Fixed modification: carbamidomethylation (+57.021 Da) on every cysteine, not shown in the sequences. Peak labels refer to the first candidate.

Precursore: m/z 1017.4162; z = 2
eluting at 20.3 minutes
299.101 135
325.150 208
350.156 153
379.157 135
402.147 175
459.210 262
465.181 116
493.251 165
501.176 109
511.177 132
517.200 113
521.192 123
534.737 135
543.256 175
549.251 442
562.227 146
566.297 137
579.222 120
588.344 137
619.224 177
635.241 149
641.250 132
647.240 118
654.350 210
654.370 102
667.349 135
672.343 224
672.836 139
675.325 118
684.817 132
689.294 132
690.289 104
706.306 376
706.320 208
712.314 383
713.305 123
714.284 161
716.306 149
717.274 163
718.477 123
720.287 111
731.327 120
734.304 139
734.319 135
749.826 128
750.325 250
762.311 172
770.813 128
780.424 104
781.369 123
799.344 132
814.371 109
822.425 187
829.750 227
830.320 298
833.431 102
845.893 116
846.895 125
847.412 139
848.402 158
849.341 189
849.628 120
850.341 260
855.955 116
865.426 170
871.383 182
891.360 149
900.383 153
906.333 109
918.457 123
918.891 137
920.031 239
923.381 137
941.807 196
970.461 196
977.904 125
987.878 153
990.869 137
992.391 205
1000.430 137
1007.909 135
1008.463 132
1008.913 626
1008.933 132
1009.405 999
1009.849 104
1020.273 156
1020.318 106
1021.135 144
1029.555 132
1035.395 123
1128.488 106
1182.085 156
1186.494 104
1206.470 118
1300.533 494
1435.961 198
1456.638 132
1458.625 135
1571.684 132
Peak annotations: 549.251 = y5, 635.241 = b6, 706.320 = a7, 712.314 = y6, 716.306 = b7-H2O, 717.274 = b7-NH3, 734.304 = b7, 849.341 = b8, 891.360 = y16-H2O^2, 900.383 = y16^2, 1008.913 = prec-NH3^2, 1035.395 = b10, 1128.488 = y9, 1300.533 = y11, 1456.638 = y13
Possible sequences:
  YANDNGVDGEWTYDDATK - 99%
Chemical formula: C87H120N22O35; Error: -5.3 ppm; Intensity explained: 21%; Bond coverage: 9 of 17; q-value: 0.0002; Source protein: Immunoglobulin G-binding protein G (spg, P06654); Residues: 259-276; Species: Streptococcus sp.; Precursor neutral mass: 2032.818 Da; Specificity: one end was not made by the enzyme; Residues the ladder does not order: Y1-A2, N3-N5, W11-T12, D14-K18

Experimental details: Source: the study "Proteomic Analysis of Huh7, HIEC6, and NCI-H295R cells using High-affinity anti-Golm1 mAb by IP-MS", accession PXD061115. The sample analysed here came from Homo sapiens. Sample conditions: strain: NCI-H295R; treatment: anti-Golm1 (GP73) antibody pull-down; extract: immunoprecipitation. The protein sample was treated with trypsin for digestion. The experiment used Bruker Daltonics timsTOF series as its mass spectrometer.